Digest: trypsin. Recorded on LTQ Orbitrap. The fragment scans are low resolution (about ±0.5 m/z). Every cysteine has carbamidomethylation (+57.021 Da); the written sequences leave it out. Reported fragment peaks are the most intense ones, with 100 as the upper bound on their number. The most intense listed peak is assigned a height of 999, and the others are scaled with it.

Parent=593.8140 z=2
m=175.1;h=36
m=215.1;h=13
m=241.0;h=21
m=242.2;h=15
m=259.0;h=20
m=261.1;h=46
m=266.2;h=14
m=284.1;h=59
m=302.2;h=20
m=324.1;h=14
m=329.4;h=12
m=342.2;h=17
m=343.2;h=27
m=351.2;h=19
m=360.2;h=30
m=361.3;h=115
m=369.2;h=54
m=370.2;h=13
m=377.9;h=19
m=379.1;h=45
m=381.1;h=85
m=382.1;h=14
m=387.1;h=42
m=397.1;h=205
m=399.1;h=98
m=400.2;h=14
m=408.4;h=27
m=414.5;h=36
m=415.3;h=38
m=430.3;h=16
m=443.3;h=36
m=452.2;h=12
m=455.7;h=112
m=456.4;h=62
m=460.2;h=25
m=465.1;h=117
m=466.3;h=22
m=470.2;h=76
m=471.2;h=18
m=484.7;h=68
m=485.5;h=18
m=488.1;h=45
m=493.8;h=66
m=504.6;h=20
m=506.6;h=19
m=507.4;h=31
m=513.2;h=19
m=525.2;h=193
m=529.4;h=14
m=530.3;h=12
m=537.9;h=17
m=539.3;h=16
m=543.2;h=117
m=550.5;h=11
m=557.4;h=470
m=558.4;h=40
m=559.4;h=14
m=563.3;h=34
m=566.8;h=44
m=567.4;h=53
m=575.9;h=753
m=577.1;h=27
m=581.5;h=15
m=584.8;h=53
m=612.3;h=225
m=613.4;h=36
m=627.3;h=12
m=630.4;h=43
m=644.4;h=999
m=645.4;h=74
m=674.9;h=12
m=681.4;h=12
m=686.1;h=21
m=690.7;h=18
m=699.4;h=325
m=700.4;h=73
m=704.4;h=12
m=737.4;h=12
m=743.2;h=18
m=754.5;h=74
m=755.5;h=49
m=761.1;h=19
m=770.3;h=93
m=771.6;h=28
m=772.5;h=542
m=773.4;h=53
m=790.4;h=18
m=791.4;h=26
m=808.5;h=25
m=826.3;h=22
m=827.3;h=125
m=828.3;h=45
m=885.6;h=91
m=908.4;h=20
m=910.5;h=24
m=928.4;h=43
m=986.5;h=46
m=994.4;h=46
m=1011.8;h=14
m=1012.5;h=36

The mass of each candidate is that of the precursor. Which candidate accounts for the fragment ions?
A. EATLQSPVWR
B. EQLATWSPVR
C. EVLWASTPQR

A. The number of matched b and y ions is 18 for A, 7 for B and 6 for C.

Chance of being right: 0.99
Annotated peaks:
* 175.1 = y1
* 302.2 = b3
* 343.2 = y2-H2O
* 361.3 = y2
* 397.1 = b4-H2O
* 415.3 = b4
* 460.2 = y3
* 493.8 = y8²⁺
* 525.2 = b5-H2O
* 543.2 = b5
* 557.4 = y4
* 558.4 = y4 13C
* 612.3 = b6-H2O
* 630.4 = b6
* 644.4 = y5
* 645.4 = y5 13C
* 699.4 = a7
* 754.5 = y6-H2O
* 772.5 = y6
* 773.4 = y6 13C
* 808.5 = b8-H2O
* 885.6 = y7
* 986.5 = y8
* 1012.5 = b9